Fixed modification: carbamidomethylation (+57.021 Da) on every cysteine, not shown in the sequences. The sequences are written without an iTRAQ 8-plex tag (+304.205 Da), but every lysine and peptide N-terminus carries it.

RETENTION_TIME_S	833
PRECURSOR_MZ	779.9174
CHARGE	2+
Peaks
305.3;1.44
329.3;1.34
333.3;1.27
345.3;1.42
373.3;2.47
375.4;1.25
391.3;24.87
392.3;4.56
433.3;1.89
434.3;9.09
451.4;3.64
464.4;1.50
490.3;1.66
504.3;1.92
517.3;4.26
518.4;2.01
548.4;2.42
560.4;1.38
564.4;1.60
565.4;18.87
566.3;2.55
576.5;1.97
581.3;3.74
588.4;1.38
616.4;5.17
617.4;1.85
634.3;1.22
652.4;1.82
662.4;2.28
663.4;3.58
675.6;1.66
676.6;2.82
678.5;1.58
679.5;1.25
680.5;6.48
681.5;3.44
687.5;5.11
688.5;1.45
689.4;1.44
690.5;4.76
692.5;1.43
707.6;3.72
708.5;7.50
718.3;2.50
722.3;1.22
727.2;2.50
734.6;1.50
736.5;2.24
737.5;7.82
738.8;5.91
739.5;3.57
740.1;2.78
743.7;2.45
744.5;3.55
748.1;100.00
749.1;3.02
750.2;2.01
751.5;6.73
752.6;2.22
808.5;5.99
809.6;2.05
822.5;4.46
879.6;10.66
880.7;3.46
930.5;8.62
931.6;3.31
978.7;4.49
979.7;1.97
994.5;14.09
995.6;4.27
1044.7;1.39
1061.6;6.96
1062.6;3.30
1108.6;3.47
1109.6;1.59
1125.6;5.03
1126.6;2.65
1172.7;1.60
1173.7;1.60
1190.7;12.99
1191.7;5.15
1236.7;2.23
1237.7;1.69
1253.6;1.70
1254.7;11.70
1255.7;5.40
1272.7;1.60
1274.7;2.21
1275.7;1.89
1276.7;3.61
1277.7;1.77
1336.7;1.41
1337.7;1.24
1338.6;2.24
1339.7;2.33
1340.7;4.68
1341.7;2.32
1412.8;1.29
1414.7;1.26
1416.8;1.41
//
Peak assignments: 451.4 y1 +K, 565.4 y2 +N, 737.5 y4 +GD, 808.5 y5 +A, 978.7 y7 +VA, 1125.6 y8 +M(+15.99), 434.3 b1 +E, 581.3 b2 +M(+15.99), 751.5 b4 +VA, 822.5 b5 +A, 994.5 b7 +GD, 548.4 y2-NH3, 879.6 y6 or b6, 566.3 y2 isotope, 752.6 b4 isotope, 809.6 y5 isotope, 979.7 y7 isotope, 995.6 b7 isotope, 1126.6 y8 isotope
Leading candidate: EM(+15.99)VAAGDNK (near certain, 99%)
Calculated mass: 1557.8282 Da
Precursor error: -5.1 ppm
Share of listed intensity explained: 24%
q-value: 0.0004
Source protein: Glutaminase kidney isoform, mitochondrial (Gls, P13264)

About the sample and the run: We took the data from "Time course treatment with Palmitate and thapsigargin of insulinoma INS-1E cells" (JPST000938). This sample is of Rattus rattus origin. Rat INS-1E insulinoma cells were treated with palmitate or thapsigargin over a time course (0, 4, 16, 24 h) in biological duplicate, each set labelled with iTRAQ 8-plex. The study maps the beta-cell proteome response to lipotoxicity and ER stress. Recorded for this sample: material: INS-1E insulinoma cells; strain: INS-1E. Protease: trypsin. Mass spectrometer: LTQ Orbitrap Velos. Fragmentation method: CID. The fragment scans are low resolution (about ±0.5 m/z).